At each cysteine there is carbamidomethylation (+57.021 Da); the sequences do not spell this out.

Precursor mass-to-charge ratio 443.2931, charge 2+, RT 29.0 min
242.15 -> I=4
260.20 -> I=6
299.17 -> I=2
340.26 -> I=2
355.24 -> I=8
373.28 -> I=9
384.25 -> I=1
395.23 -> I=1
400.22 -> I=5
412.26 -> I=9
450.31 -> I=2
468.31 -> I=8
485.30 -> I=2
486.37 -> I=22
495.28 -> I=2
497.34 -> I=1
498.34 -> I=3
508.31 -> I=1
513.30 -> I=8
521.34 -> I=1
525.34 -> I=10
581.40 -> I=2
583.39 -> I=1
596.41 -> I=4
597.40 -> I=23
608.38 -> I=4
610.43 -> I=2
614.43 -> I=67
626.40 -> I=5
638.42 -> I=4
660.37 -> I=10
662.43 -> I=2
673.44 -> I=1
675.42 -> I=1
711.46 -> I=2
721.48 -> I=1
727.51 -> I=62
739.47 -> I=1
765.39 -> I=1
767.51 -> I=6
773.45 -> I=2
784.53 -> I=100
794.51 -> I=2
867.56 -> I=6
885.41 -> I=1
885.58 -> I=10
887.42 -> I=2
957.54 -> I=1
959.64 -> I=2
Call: TGLQILLK (99%)
Mods: none
Elemental formula: C41H76N10O11
Share of listed intensity explained: 79%
Neutral mass: 884.572 Da
Residues whose order the peaks leave open: none
Identified fragments: 260.20 y2; 373.28 y3; 486.37 y4; 614.43 y5; 727.51 y6; 784.53 y7; 400.22 b4; 513.30 b5; 739.47 b7; 597.40 y5-NH3; 767.51 y7-NH3; 384.25 y7-NH3(2+); 608.38 b6-H2O; 885.58 p; 242.15 internal LQ; 299.17 internal GLQ; 340.26 internal ILL; 412.26 internal GLQI

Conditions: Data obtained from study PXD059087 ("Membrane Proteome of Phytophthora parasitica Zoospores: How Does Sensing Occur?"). Species of origin: Phytophthora nicotianae. Sample conditions: material: zoospore flagella membrane fraction; time: zoospore stage; medium: V8 liquid medium, then 2% water agar for 7 days, zoospores released in water; extract: membrane-enriched (Mem-PER), SDS-PAGE gel band in-gel tryptic digest. Cleavage enzyme: trypsin. The spectra were recorded on timsTOF Pro.